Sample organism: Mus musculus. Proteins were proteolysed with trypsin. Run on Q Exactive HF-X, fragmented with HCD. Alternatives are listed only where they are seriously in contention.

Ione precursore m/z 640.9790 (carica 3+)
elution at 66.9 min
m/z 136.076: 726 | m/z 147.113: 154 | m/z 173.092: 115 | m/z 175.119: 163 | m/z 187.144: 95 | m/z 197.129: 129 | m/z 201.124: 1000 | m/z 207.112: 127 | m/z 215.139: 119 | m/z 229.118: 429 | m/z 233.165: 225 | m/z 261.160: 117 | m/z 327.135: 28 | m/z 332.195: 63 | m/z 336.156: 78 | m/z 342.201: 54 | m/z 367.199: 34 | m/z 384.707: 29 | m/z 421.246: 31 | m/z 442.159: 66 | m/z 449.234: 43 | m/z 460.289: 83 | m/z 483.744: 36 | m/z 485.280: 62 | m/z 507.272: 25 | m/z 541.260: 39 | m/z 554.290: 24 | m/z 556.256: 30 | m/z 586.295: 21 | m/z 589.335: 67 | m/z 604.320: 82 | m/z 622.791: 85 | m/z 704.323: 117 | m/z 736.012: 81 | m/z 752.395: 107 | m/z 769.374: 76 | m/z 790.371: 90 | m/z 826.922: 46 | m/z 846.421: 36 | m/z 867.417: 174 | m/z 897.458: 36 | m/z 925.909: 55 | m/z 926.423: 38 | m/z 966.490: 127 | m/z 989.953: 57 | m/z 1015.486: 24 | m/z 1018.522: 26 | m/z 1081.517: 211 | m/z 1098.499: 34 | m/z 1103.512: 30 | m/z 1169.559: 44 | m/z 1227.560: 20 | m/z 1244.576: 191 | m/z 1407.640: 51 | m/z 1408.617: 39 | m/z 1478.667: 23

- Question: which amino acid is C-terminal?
  Lysine [K].

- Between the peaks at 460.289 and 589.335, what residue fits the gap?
  Between the peaks lies a gap of 129.046, matching glutamate (E), for which the residue mass is 129.043.

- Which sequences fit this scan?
  DLLTAYYDVDYEKNAK 0.99

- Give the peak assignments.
    147.113 y1
  332.195 y3
  460.289 y4
  589.335 y5
  752.395 y6
  867.417 y7
  966.490 y8
  483.744 y8^2
  1081.517 y9
  541.260 y9^2
  1244.576 y10
  622.791 y10^2
  1407.640 y11
  704.323 y11^2
  1478.667 y12
  790.371 y13^2
  229.118 b2
  342.201 b3
  1169.559 b10
  1227.560 y10-NH3
  201.124 a2
  173.092 int. TA
  187.144 int. LT-CO
  197.129 int. LT-H2O
  215.139 int. LT
  327.135 int. YY
  336.156 int. TAY
  442.159 int. YYD
  136.076 immonium Y

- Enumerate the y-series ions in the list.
  y1, y3, y4, y5, y6, y7, y8, y9, y10, y11, y12 and y13.

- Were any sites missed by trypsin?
  1 altogether: after K13.

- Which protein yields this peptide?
  Protein disulfide-isomerase A3 (Pdia3, P27773), residues 259 to 274.